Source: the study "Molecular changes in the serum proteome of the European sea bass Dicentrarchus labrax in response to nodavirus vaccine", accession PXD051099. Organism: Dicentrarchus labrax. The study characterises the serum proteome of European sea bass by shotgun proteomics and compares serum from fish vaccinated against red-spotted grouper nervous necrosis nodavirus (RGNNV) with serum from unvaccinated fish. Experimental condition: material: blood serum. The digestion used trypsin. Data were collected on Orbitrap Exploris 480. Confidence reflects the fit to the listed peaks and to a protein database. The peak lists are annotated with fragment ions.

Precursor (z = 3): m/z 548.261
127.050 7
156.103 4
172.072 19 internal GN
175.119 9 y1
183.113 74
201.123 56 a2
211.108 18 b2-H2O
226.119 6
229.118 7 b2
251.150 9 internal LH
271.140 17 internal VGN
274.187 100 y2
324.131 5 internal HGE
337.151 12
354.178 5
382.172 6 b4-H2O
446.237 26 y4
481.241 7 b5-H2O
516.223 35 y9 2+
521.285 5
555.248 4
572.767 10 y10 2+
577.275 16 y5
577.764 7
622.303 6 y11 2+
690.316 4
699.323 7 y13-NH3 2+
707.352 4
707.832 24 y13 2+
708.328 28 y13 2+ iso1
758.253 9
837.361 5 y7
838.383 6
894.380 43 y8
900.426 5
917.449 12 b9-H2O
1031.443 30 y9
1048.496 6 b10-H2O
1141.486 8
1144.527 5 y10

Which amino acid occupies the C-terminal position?
Arginine, written R.

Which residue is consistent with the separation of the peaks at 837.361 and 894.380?
The gap equals 57.019 and corresponds to glycine (G), which has a residue mass of 57.021.

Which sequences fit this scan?
1. EVGNVLHGEMMGDVR (prob. 99%)

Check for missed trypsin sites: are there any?
It has none.

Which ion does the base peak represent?
The peak at m/z 274.187 comes from y2, that is, the last 2 residues (VR), charge 1+.